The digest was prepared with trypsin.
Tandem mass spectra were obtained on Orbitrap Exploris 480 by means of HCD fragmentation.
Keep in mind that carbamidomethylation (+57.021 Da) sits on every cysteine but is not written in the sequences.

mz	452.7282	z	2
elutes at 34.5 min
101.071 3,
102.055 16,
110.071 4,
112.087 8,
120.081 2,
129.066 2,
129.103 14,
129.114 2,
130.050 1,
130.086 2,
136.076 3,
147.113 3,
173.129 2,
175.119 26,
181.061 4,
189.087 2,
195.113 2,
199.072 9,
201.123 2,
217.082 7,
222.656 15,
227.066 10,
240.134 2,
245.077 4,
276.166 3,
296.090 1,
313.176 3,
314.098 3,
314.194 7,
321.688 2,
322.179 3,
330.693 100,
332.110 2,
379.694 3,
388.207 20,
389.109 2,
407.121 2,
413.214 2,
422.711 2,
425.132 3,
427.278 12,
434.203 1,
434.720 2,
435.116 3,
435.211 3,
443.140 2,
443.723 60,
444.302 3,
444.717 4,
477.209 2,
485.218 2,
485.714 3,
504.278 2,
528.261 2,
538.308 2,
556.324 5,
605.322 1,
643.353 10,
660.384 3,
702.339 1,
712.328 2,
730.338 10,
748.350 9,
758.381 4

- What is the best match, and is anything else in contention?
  {"EDSELRR": 0.98}

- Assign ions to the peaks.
  175.119 [y1], 444.302 [y3], 660.384 [y5], 330.693 [y5++], 388.207 [y6++], 245.077 [b2], 332.110 [b3], 730.338 [b6], 314.194 [y2-NH3], 427.278 [y3-NH3], 556.324 [y4-NH3], 643.353 [y5-NH3], 321.688 [y5-H2O++], 322.179 [y5-NH3++], 758.381 [y6-NH3], 379.694 [y6-NH3++], 227.066 [b2-H2O], 314.098 [b3-H2O], 443.140 [b4-H2O], 712.328 [b6-H2O], 102.055 [a1], 217.082 [a2], 702.339 [a6], 443.723 [prec-H2O++], 112.087 [immonium R-NH3], 129.114 [immonium R]

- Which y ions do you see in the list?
  y1, y3, y5 and y6.

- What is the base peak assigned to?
  You are looking at y5++ at m/z 330.693, which corresponds to the last 5 residues (SELRR), charge 2+.